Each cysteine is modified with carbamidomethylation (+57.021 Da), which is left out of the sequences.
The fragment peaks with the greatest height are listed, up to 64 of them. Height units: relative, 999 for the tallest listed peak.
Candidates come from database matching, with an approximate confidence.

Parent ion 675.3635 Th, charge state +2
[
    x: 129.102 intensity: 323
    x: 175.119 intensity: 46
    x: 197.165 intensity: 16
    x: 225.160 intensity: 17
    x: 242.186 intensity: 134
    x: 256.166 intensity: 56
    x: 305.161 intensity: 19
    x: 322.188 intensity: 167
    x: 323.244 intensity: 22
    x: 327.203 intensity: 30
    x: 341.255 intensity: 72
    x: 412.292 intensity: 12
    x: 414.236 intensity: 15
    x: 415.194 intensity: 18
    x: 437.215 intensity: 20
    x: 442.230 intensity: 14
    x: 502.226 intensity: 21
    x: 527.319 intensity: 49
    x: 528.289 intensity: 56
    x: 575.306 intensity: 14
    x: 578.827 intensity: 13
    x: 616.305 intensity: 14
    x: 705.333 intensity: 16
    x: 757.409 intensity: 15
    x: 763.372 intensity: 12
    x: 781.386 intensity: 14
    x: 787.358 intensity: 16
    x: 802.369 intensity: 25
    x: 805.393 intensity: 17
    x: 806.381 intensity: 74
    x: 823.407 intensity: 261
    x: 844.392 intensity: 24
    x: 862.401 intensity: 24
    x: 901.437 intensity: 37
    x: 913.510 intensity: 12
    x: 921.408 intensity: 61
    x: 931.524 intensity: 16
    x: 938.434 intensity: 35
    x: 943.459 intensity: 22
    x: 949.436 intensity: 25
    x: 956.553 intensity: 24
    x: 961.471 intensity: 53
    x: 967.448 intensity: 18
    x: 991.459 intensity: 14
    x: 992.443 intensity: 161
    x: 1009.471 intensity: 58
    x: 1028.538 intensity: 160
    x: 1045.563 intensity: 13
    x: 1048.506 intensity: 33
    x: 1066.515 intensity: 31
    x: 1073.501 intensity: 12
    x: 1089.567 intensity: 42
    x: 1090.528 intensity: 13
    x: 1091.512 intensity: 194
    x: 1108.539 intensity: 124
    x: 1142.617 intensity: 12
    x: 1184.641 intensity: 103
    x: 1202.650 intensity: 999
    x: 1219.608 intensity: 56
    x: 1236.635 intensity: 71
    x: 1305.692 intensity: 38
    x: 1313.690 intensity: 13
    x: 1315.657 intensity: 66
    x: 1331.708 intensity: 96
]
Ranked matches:
1. LKVADTERDRF [firm]
Modified residues: none; Elemental formula: C58H96N18O19; Mass error: +1.9 ppm; Share of listed intensity explained: 47%; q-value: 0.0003; Source protein: Protein disulfide-isomerase (pdi-3, G5ED07); Precursor neutral mass: 1348.712 Da; Residues the ladder does not order: T6-E7
Annotation:
mz,ion
225.160,b2-17
242.186,b2
305.161,y2-17
322.188,y2
323.244,b3-18
341.255,b3
412.292,b4
414.236,int. KVAD
437.215,y3
502.226,int. DTER
527.319,b5
575.306,y4-18
705.333,y5-17
757.409,b7
805.393,y6-18
806.381,y6-17
823.407,y6
913.510,b8
921.408,y7-17
938.434,y7
991.459,y8-18
992.443,y8-17
1009.471,y8
1028.538,b9
1090.528,y9-18
1091.512,y9-17
1108.539,y9
1184.641,b10
1219.608,y10-17
1236.635,y10

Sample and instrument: The material is from Caenorhabditis elegans. The digesting enzyme was chymotrypsin.